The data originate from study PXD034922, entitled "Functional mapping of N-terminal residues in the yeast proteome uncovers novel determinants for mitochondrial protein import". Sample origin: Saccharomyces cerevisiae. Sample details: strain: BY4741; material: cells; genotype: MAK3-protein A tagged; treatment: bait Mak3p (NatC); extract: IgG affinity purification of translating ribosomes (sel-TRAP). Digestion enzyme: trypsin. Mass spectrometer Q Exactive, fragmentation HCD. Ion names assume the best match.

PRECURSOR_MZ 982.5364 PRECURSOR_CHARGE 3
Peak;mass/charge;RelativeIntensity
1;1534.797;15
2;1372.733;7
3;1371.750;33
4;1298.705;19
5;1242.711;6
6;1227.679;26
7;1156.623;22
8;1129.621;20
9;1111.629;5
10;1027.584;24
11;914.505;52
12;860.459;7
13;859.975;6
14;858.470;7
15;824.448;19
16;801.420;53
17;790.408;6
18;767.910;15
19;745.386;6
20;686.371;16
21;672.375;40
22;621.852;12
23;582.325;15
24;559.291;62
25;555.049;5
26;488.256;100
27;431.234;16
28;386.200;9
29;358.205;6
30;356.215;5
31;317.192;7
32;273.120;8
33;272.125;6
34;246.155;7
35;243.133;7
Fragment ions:
246.155,y2 +AR
317.192,y3 +A
431.234,y4 +N
488.256,y5 +G
559.291,y6 +A
672.375,y7 +L
801.420,y8 +E
914.505,y9 +L
1027.584,y10 +I
1156.623,y11 +E
1227.679,y12 +A
1298.705,y13 +A
386.200,b5
582.325,b7 +PV
745.386,b8 +Y
858.470,b9 +L
1129.621,b12 +TAV
1242.711,b13 +L
1371.750,b14 +E
1534.797,b15 +Y
358.205,a5
243.133,int. LE
272.125,int. AAE
273.120,int. GSGA
356.215,int. EIL
Best candidate: IGSGAPVYLTAVLEYLAAEILELAGNAAR
Match probability: 0.99
Other candidates: none
Monoisotopic mass: 2944.5910 Da
Mass error: -1.2 ppm
Backbone bonds with an ion: 20 of 28
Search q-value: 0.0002
Measured neutral mass: 2944.587 Da